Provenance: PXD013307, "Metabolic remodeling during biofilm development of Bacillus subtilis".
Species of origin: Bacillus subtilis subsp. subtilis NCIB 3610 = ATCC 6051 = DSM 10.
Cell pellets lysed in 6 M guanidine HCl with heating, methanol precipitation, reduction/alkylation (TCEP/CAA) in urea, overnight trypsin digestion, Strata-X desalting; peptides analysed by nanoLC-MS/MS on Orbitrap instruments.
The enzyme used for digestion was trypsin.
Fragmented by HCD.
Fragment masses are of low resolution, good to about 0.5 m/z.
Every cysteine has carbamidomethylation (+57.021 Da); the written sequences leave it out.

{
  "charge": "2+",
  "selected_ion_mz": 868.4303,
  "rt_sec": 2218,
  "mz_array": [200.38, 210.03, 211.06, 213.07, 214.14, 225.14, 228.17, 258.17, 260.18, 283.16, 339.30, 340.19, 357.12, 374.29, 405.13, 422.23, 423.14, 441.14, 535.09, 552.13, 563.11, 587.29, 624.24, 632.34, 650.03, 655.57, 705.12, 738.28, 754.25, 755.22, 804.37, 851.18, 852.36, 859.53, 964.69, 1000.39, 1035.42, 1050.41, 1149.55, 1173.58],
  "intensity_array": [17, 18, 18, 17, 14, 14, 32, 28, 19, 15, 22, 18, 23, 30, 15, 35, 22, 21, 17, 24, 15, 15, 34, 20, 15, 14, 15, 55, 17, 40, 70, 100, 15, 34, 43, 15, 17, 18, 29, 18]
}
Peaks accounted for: 210.03 -> b2-H2O | 211.06 -> b2-NH3 | 228.17 -> b2 | 258.17 -> y2-NH3 | 357.12 -> b3 | 405.13 -> y3-NH3 | 422.23 -> y3 | 441.14 -> b4-NH3 | 587.29 -> b5 | 624.24 -> y5 | 738.28 -> y6 | 754.25 -> b7-H2O | 755.22 -> y13++ or b7-NH3 | 804.37 -> y14++ | 859.53 -> parent-H2O++ | 964.69 -> y8 | 1035.42 -> y9 | 1149.55 -> y10
Best candidate: QVETENAILNSDFQK
How sure: 99%
Molecular formula: C74H118N20O28
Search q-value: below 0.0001
Measured neutral mass: 1734.846 Da
Order not fixed by the main ion series: T4-E5, S11-D12, F13-K15